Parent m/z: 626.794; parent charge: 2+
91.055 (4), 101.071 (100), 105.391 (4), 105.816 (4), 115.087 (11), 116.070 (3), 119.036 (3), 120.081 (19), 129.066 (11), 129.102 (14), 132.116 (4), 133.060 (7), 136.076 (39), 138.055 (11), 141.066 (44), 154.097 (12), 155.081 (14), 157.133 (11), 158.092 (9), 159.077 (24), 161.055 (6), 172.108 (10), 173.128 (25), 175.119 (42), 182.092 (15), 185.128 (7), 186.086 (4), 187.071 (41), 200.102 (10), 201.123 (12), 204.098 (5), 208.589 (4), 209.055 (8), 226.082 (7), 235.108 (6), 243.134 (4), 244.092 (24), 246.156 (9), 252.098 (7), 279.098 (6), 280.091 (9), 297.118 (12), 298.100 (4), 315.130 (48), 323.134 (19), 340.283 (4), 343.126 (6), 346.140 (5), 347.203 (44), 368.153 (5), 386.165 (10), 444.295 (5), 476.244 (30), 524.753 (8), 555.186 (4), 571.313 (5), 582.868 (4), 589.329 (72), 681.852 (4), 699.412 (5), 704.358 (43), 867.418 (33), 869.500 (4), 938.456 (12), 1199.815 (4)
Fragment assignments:
- imm Q, 101.07
- imm Y, 136.08
- y1-NH3, 158.09
- a2, 159.08
- internal QA-CO, 172.11
- y1, 175.12
- b2, 187.07
- internal QA, 200.10
- internal AY, 235.11
- internal LE, 243.13
- internal DQ, 244.09
- y2, 246.16
- internal YD, 279.10
- b3-H2O, 297.12
- b3-NH3, 298.10
- b3, 315.13
- y3, 347.20
- b4-H2O, 368.15
- b4, 386.17
- y4, 476.24
- y9-H2O 2+, 524.75
- y5-H2O, 571.31
- y5, 589.33
- y6, 704.36
- y7, 867.42
- y8, 938.46
Leading candidate: ADQAYDLETAR
Est. probability: 99%
Chemical formula: C52H81N15O21 | Intensity explained: 65% | Order not shown by the fragments: A1-D2

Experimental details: organism=Priestia megaterium NBRC 15308 = ATCC 14581. Cleavage enzyme: trypsin. Instrument | Q Exactive.